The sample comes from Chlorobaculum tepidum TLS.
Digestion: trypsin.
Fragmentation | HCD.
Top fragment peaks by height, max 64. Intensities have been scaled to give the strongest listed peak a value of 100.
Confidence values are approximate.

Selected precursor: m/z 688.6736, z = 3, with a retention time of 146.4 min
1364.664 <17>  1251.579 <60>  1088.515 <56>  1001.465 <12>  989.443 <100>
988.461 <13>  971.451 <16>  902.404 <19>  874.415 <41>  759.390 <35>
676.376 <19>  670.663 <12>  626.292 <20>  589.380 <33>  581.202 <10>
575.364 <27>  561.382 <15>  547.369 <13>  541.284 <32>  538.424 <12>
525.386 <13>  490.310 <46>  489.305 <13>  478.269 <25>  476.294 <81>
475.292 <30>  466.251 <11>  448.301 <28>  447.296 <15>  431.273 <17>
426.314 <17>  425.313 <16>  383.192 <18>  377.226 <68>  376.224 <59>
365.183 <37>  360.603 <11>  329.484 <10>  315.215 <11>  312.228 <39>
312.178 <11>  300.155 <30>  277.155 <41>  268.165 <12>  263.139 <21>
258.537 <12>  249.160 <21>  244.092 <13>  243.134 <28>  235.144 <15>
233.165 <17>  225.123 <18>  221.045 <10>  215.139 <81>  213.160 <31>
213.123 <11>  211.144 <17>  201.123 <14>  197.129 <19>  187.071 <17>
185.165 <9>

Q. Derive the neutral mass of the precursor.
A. 2062.999 Da [(m/z − 1.00728) × 3].

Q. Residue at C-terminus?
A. That is arginine (R).

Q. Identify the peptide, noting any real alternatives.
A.
1) ELASLGEIYVN[Deamidated]DAFGTAHR - 98%

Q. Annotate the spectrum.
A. 989.44 y(9), 215.14 a(2), 1251.58 y(11), 376.22 internal IYV, 1088.52 y(10), 874.42 y(8), 759.39 y(7), 541.28 y(5), 300.16 internal LGE, 243.13 b(2), 626.29 y(11)^2+, 225.12 b(2)-H2O, 383.19 b(4)-H2O, 1364.66 y(12), 312.18 y(2), 466.25 y(4)-H2O